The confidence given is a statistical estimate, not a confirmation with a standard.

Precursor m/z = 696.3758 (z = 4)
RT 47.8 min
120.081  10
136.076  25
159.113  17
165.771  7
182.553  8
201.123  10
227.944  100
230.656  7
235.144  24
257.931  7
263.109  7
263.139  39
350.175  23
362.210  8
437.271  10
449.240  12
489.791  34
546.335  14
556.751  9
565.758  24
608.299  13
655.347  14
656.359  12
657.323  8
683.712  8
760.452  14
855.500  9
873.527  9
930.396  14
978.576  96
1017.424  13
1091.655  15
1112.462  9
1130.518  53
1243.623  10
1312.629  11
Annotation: imm. Y at 136.08 | b2 at 201.12 | int. VY-CO at 235.14 | int. VY at 263.14 | int. SVY at 350.18 | int. VYV at 362.21 | int. SVYV at 449.24 | y9^2+ at 489.79 | y10^2+ at 546.34 | b11-H2O^2+ at 556.75 | b11^2+ at 565.76 | y6 at 655.35 | y9 at 978.58 | y10 at 1091.66 | b11 at 1130.52 | b13-H2O at 1312.63
Assignment: ISNDRLGSGDDISVYVIPLIHGNKLS
Estimated confidence: low, 60%
Measured neutral mass: 2781.474 Da

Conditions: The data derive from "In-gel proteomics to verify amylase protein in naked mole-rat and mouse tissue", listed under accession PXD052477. The study's record names Mus musculus and Heterocephalus glaber. Protease: trypsin. Data were collected with HCD fragmentation on Orbitrap Exploris 480.